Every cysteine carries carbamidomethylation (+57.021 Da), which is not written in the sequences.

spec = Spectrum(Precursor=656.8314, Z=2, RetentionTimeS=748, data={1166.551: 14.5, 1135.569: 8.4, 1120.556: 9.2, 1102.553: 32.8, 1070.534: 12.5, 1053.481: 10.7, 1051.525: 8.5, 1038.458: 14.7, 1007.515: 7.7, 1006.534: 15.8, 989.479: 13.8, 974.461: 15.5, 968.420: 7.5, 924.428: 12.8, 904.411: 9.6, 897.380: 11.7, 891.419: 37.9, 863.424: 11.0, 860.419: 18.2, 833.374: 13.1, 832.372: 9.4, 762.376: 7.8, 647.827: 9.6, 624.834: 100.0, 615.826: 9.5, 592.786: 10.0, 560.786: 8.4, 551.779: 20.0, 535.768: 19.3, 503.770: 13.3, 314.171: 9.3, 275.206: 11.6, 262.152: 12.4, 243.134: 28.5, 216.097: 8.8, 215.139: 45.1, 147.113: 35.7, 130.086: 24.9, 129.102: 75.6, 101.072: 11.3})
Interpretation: LEAYREEM[+15.9949]KK
Conf.: 99%
Lower-ranked matches: none in contention
Mods: oxidation on M8; Precursor error: -0.8 ppm; Intensity explained: 72%; Bonds covered: 6 of 9; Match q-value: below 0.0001; Source protein: TFAM (MEDL_12468, A0A8S3QLQ9); Position in protein: 115-124; Protein's organism: Mytilus edulis; Neutral mass: 1311.648 Da; Order taken from the database: L1-E2, Y4-E6
Ions assigned: 147.113 -> y1 +K, 275.206 -> y2 +K, 1070.534 -> y8, 535.768 -> y8^2+, 243.134 -> b2 +LE, 314.171 -> b3 +A, 762.376 -> b6 +YRE, 891.419 -> b7 +E, 1038.458 -> b8 +M[+15.9949], 1166.551 -> b9 +K, 129.102 -> y1-18, 130.086 -> y1-17, 1006.534 -> y8-64, 503.770 -> y8-64^2+, 1135.569 -> y9-64, 974.461 -> b8-64, 1102.553 -> b9-64, 215.139 -> a2, 863.424 -> a7, 624.834 -> p-64^2+, 647.827 -> p-18^2+

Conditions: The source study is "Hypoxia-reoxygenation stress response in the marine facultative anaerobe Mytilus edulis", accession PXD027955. Biological source: Mytilus edulis. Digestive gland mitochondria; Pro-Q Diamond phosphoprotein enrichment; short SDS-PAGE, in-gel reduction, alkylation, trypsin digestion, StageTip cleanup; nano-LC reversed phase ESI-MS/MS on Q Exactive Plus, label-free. Sample conditions: material: digestive gland mitochondria; extract: phosphoprotein enrichment; treatment: hypoxia-reoxygenation (10 min anoxia, 15 min reoxygenation). Digestion: trypsin.